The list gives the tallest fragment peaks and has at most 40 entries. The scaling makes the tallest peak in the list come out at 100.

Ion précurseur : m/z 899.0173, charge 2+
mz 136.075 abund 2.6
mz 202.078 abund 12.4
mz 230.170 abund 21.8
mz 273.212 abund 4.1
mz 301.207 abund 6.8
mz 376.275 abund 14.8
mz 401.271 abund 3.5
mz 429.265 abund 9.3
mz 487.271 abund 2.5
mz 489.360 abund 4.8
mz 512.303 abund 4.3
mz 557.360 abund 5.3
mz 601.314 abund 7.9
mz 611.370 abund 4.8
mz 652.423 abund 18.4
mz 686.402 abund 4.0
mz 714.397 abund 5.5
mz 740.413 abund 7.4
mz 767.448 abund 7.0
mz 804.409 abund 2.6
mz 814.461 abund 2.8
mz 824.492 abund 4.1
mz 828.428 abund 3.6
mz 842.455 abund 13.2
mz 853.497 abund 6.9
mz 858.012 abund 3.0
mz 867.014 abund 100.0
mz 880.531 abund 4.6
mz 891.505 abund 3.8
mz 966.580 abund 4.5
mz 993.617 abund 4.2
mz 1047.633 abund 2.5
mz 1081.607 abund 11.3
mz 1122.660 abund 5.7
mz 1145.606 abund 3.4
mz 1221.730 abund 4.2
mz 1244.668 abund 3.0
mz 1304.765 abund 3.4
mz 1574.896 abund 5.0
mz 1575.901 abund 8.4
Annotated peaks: imm. Y at 136.08; intact tag at 230.17; a1 at 273.21; b1 at 301.21; y1 at 376.28; a2 at 401.27; b2 at 429.27; y2 at 489.36; b3-CH4SO at 512.30; y8(2+) at 611.37; y3 at 652.42; b5-CH4SO at 740.41; y4 at 767.45; b5 at 804.41; b6-CH4SO at 853.50; precursor-CH4SO(2+) at 867.01; y5 at 880.53; b7-CH4SO at 966.58; y6 at 993.62; b8-CH4SO at 1081.61; y7 at 1122.66; b8 at 1145.61; y8 at 1221.73; b9-CH4SO at 1244.67; y9-CH4SO at 1304.77
Best match: (+229.16)-AQM(+15.99)VELIDYLK(+229.16) (confidence 0.99)
Molecular formula: C76[13C]8H139N15[15N]2O23S
Precursor mass error: +2.3 ppm
Explained intensity: 76%
Neutral mass: 1796.020 Da
Order not shown by the fragments: none

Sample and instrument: Taxonomy: Chryseobacterium sp. P567. Sample details: strain: WX1; material: cells; time: 24 h; medium: doxycycline degradation medium. Digestion: trypsin. Instrument: Orbitrap Exploris 480 (fragmentation by HCD).